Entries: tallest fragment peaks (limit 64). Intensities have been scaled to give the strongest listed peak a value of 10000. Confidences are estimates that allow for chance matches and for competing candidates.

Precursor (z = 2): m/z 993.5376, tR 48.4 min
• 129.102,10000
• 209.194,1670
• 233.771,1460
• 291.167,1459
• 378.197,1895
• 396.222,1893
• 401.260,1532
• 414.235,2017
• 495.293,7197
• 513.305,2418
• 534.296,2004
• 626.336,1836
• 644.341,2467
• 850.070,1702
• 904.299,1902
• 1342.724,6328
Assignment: EGVKVMPNAIVQSVGVSSGK
Confidence: good
Mods: none; Chemical formula: C85H148N24O28S; Calculated mass: 1985.0616 Da; Precursor error: -0.5 ppm; Intensity explained: 83%; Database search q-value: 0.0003; Taxon: Homo sapiens; Residues whose order the peaks leave open: E1-K4, P7-V14, G15-V16, S18-K20
Peak annotations: 291.167 y3; 378.197 y4; 534.296 y6; 1342.724 y14; 414.235 b4; 513.305 b5; 644.341 b6; 129.102 y1-H2O; 396.222 b4-H2O; 495.293 b5-H2O; 626.336 b6-H2O

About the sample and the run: The sample derives from Homo sapiens. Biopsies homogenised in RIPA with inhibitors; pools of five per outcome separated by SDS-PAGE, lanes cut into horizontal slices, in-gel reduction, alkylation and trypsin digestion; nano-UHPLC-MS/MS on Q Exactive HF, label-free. Conditions of this sample: run type: fraction series; material: kidney cortex biopsy, pooled; fraction: gel slice 11. Enzymatic digestion was performed using trypsin. Measurements were performed with Q Exactive HF as the instrument.